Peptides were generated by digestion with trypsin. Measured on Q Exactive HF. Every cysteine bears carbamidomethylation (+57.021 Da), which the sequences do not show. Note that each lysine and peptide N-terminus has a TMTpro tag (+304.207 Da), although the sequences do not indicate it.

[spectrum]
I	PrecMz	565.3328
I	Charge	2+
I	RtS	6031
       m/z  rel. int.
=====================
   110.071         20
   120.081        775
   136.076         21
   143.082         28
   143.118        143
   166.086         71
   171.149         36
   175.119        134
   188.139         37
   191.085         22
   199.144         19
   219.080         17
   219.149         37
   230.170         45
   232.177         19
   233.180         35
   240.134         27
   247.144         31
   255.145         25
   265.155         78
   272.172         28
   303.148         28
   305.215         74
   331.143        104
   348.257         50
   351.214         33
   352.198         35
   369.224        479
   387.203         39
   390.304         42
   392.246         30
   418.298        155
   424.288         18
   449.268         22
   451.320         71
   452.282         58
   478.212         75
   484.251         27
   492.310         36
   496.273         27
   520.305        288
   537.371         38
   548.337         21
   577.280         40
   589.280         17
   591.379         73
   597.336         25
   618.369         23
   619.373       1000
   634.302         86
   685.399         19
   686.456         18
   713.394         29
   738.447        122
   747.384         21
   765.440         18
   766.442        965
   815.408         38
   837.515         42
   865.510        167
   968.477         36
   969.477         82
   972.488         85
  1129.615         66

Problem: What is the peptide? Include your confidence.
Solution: SGAVFVVF
Chance of being right: 99%

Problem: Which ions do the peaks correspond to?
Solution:
166.086  y1 +F
265.155  y2 +V
392.246  b1 +S
449.268  b2 +G
520.305  b3 +A
619.373  b4 +V
766.442  b5 +F
865.510  b6 +V
247.144  y2-H2O
492.310  a3
591.379  a4
738.447  a5
837.515  a6
171.149  int VV-CO
199.144  int VV
120.081  Imm-F
305.215  whole tag

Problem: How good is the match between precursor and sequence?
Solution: The m/z should be 565.3325 in theory, so the error is +0.6 ppm.

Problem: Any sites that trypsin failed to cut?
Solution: None present.